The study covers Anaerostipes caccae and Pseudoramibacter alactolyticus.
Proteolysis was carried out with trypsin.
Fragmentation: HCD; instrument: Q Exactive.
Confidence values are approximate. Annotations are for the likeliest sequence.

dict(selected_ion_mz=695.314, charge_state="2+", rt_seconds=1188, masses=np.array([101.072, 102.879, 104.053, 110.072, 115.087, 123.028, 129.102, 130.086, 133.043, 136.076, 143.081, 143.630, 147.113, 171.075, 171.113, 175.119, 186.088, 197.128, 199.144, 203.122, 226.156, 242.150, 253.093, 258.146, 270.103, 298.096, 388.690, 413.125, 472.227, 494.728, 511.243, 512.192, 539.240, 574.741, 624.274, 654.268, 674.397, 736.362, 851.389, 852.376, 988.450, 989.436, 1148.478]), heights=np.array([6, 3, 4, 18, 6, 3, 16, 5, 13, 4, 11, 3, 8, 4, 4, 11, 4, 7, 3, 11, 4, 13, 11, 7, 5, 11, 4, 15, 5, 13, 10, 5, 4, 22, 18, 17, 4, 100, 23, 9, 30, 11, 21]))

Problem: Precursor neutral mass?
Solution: Result 1388.613 Da; calc: (m/z − 1.00728) × 2.

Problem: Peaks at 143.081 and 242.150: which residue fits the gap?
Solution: Between the peaks lies a gap of 99.069, matching valine (V), for which the residue mass is 99.068.

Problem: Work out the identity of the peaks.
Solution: {"y1": 175.119, "y6": 736.362, "y7": 851.389, "y8": 988.450, "y8^2": 494.728, "y9": 1148.478, "y9^2": 574.741, "y10^2": 624.274, "b2": 143.081, "b3": 242.150, "b5": 539.240, "b6": 654.268, "a2": 115.087, "a5": 511.243, "internal AV": 171.113, "internal HD": 253.093, "internal C(cam)H-CO": 270.103, "internal C(cam)H": 298.096, "internal C(cam)HD": 413.125, "internal VC(cam)HD": 512.192, "H immonium": 110.072, "C(cam) immonium": 133.043}

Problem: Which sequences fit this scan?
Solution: AAVC(cam)HDPFSTER (99%)

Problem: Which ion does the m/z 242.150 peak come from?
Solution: The m/z 242.150 peak is b3, meaning the first 3 residues (AAV), charge 1+.